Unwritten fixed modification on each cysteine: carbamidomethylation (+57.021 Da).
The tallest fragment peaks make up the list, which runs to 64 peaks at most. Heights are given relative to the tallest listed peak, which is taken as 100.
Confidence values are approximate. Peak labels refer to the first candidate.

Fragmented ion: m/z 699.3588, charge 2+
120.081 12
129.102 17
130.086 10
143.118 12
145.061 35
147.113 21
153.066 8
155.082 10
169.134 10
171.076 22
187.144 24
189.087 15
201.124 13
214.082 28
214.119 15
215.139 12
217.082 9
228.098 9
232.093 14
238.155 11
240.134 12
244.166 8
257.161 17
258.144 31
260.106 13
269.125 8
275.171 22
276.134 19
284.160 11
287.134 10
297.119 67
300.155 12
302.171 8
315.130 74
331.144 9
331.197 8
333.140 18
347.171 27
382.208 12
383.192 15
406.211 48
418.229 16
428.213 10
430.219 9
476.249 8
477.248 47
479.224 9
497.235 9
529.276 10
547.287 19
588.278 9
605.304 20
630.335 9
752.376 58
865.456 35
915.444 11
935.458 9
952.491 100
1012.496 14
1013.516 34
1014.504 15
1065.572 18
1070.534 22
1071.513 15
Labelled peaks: 120.081 (imm. F); 129.102 (y1-H2O); 130.086 (y1-NH3); 145.061 (b2); 147.113 (y1); 171.076 (int(ST-H2O)); 187.144 (int(TI-CO)); 189.087 (int(ST)); 201.124 (int(IS)); 214.082 (b3-H2O); 215.139 (int(TI)); 232.093 (b3); 257.161 (y2-H2O); 258.144 (y2-NH3); 260.106 (int(MQ)); 275.171 (y2); 276.134 (int(FQ)); 284.160 (int(STI-H2O)); 302.171 (int(STI)); 315.130 (b4-H2O); 331.144 (int(QAM)); 333.140 (b4); 347.171 (int(FQA)); 406.211 (y3); 428.213 (b5-H2O); 476.249 (int(SLFQ)); 477.248 (y4); 588.278 (y5-NH3); 605.304 (y5); 752.376 (y6); 865.456 (y7); 935.458 (y8-NH3); 952.491 (y8); 1065.572 (y9)
Possible identities:
1. SGSTISLFQAMQK [firm, 99%]
Mods: none | Elemental formula: C60H100N16O20S | Calculated mass: 1396.7021 Da | Mass error: +0.7 ppm | Matched intensity: 66% | From protein: Plectin (PLEC, Q15149) | Residues: 3578-3590 | Measured neutral mass: 1396.703 Da | Order not shown by the fragments: S1-G2

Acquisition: Sample source (organism): Homo sapiens. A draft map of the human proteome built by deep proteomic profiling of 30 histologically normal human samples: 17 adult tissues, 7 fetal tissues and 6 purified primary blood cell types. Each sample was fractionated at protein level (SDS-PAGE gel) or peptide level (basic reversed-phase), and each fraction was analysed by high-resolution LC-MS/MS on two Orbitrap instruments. Sample conditions: clinical group: histologically normal; time: adult; material: prostate; extract: basic reversed-phase peptide fractionation; method: basic reversed-phase fractionation, LTQ Orbitrap Elite; fraction: 01. Peptides were fragmented with HCD.